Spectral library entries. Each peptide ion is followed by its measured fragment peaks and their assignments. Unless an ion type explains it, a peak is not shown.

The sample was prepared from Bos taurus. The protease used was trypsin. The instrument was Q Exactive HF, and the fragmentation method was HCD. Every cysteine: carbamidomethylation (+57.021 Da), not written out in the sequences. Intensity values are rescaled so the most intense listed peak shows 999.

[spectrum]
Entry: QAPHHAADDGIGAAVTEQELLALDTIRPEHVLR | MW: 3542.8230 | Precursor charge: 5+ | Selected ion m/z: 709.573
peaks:
- 175.119: 238 y1
- 201.123: 170 int(VT)
- 215.138: 144 int(TI)
- 258.110: 172 int(EQ)
- 500.716: 154 b10^2+
- 557.255: 146 b11^2+
- 560.830: 202 y9^2+
- 577.254: 157 b12-NH3^2+
- 585.766: 275 b12^2+
- 609.845: 163 y10-NH3^2+
- 612.278: 264 b13-H2O^2+
- 618.348: 185 y10^2+
- 621.288: 601 b13^2+
- 656.805: 422 b14^2+
- 674.887: 613 y11^2+
- 706.345: 344 b15^2+
- 766.947: 826 y13^2+
- 767.451: 999 y13^2+ isotope
- 823.497: 796 y14^2+
- 888.008: 336 y15^2+
- 888.514: 586 y7-H2O
- 944.497: 224 y26^3+
- 949.921: 193 b19^2+
- 952.035: 384 y16^2+
- 1016.567: 188 y17^2+
- 1067.083: 176 y18^2+
- 1216.179: 140 y22^2+
Assignment confidence: 99%